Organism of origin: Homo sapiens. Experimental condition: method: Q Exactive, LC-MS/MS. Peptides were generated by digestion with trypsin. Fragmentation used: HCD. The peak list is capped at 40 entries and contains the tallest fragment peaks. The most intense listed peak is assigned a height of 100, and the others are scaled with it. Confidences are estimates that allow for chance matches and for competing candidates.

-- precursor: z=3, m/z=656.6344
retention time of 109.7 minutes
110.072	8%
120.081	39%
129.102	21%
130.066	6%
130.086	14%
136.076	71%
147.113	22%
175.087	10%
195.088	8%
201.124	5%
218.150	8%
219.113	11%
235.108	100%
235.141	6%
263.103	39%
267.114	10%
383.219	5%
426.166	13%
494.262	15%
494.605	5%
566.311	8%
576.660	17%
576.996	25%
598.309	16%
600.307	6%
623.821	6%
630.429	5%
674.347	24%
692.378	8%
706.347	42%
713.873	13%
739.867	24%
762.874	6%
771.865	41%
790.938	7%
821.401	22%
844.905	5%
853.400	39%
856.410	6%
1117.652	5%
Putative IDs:
1. DFYMTDSISRASQTM(ox)AK | strong, 90%
Molecular formula: C82H130N22O30S2
Theoretical neutral mass: 1966.8765 Da
Mass error: +2.5 ppm
Measured neutral mass: 1966.881 Da
Fragment matches:
y1	147.11
y2	218.15
y11^2+	598.31
y13^2+	706.35
y14^2+	771.87
y15^2+	853.40
b2	263.10
b3	426.17
y1-H2O	129.10
y1-NH3	130.09
y2-NH3	201.12
y11-CH4SO^2+	566.31
y13-CH4SO^2+	674.35
y14-CH4SO^2+	739.87
y15-CH4SO^2+	821.40
a2	235.11
immonium F	120.08
immonium Y	136.08